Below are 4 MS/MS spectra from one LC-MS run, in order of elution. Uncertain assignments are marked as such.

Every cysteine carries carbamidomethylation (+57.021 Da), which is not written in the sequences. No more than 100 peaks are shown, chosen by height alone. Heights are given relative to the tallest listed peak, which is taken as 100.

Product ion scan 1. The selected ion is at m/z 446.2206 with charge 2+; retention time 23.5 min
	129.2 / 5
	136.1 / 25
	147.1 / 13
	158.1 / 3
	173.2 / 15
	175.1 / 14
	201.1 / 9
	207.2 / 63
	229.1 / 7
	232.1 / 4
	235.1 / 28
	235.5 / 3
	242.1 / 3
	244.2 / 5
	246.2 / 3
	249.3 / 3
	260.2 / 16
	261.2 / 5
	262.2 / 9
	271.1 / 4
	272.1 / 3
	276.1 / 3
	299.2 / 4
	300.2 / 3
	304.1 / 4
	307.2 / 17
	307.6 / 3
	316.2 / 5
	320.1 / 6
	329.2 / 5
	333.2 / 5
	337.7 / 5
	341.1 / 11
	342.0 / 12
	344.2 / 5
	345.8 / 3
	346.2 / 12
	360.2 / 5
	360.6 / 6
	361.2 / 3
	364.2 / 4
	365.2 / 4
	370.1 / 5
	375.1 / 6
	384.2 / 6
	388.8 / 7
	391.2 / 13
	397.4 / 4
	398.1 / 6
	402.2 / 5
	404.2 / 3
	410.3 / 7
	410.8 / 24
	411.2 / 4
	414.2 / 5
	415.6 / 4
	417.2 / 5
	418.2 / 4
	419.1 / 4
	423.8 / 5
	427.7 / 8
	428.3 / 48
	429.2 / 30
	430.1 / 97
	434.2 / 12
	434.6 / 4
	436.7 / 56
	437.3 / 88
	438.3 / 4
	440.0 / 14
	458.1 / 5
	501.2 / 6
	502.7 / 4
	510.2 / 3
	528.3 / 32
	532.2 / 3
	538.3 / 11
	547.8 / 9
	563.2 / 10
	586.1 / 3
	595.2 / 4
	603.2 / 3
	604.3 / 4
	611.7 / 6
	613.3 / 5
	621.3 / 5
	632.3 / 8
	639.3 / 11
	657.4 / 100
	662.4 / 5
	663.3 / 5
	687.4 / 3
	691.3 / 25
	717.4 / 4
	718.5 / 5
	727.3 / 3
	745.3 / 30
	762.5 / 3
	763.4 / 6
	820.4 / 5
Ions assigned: immonium Y at 136.1, y1 at 147.1, a2 at 207.2, b2 at 235.1, y2 at 260.2, b3-H2O at 346.2, b3 at 364.2, y3 at 391.2, y6^2 at 410.8, parent-H2O^2 at 437.3, b4 at 501.2, y4 at 528.3, b5 at 632.3, y5-H2O at 639.3, y5 at 657.4, b6 at 745.3, y6 at 820.4
Best hit: AYEHMLK
How sure: 95%
Precursor error: -6.0 ppm | Species: Prymnesium parvum | Order taken from the database: none

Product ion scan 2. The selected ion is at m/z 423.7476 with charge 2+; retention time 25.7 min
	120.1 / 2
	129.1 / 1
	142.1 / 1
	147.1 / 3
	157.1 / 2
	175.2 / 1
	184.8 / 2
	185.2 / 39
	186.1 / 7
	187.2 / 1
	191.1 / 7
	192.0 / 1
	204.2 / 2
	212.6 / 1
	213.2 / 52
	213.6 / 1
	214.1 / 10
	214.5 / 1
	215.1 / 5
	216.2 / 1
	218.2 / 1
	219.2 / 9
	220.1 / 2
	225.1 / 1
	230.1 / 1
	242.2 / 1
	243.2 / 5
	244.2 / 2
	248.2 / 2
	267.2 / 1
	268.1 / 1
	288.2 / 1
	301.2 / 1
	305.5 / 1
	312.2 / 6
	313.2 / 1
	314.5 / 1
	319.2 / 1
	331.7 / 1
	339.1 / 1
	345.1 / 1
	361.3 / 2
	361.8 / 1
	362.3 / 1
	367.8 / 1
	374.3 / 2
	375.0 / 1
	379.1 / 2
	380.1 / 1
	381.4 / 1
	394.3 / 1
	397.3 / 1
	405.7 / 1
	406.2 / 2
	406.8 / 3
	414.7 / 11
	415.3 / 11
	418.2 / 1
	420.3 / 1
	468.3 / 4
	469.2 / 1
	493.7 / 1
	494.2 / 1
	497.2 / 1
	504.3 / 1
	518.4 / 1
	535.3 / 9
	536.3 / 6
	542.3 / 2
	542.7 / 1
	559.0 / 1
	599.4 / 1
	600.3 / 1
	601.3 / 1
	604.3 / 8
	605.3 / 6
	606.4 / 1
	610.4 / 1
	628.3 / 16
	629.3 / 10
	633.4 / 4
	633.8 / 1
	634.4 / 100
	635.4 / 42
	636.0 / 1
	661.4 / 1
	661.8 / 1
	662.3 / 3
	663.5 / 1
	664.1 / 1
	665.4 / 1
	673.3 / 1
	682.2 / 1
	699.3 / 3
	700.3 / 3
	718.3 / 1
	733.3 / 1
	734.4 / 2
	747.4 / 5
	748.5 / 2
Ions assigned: y1 at 147.1, a2 at 185.2, b2 at 213.2, b3 at 312.2, parent-H2O^2 at 414.7, y5 at 535.3, y6 at 634.4, y6 isotope at 635.4, y7 at 747.4, y7 isotope at 748.5
Best hit: VLVDTATK
How sure: 60%

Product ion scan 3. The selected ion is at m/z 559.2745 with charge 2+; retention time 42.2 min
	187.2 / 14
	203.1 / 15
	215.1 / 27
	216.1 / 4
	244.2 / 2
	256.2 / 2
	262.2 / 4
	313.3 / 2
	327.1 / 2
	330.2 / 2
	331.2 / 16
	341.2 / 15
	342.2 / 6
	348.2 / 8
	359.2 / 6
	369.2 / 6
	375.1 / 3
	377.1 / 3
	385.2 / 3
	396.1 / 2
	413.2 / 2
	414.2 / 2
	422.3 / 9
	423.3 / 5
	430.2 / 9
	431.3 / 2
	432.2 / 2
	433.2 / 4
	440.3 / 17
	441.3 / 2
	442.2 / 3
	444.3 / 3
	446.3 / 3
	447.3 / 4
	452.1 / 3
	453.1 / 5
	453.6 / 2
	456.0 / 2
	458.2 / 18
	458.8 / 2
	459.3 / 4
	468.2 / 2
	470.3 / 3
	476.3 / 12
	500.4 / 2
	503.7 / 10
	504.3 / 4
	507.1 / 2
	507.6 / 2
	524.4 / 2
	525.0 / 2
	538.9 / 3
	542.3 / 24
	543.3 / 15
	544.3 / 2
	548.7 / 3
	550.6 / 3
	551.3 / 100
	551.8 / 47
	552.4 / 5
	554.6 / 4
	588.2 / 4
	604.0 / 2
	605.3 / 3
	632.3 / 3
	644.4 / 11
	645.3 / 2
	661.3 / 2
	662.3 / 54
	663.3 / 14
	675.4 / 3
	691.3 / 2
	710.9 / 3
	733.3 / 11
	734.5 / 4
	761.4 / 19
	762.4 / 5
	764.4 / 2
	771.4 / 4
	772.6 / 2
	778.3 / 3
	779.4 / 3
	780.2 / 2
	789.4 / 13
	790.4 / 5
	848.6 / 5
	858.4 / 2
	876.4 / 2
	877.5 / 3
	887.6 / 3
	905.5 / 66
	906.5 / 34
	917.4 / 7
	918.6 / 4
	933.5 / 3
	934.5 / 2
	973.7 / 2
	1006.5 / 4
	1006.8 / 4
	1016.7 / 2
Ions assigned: no assignments
Best hit: no peptide assigned

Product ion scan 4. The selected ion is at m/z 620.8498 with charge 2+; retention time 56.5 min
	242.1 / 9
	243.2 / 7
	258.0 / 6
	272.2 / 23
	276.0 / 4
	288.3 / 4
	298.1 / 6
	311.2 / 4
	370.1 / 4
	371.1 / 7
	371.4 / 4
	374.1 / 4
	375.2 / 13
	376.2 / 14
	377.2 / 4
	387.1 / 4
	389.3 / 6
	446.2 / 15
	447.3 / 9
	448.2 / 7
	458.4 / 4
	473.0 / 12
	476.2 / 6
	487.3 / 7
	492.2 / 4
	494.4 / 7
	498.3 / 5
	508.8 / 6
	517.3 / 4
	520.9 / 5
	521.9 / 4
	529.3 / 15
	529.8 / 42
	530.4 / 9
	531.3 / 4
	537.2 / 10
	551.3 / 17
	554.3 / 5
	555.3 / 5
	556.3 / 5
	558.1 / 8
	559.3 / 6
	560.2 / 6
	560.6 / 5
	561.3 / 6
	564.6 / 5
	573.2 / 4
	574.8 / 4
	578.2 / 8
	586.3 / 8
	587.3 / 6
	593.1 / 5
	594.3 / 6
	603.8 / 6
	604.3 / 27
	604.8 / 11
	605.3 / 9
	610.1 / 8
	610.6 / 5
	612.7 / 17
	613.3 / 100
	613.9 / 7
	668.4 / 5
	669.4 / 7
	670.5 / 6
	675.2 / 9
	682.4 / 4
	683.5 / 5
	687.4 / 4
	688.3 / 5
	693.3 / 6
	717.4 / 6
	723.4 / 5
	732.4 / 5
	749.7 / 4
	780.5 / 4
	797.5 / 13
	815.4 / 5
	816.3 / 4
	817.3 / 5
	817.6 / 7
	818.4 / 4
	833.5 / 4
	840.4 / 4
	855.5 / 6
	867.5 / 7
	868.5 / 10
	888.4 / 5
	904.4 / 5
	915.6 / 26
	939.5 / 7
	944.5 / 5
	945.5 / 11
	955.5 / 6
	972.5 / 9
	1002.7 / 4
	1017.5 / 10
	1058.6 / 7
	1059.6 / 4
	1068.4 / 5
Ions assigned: no assignments
Best hit: unidentified

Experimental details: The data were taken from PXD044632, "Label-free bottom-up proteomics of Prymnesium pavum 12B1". The sample was prepared from Prymnesium parvum. Sample conditions: strain: 12B1; material: lyophilized cell pellet; extract: tryptic peptides (urea/SDS lysate). The protease used was trypsin. Instrument: Orbitrap Fusion; fragmentation: CID. Fragment m/z values are accurate only to about 0.5.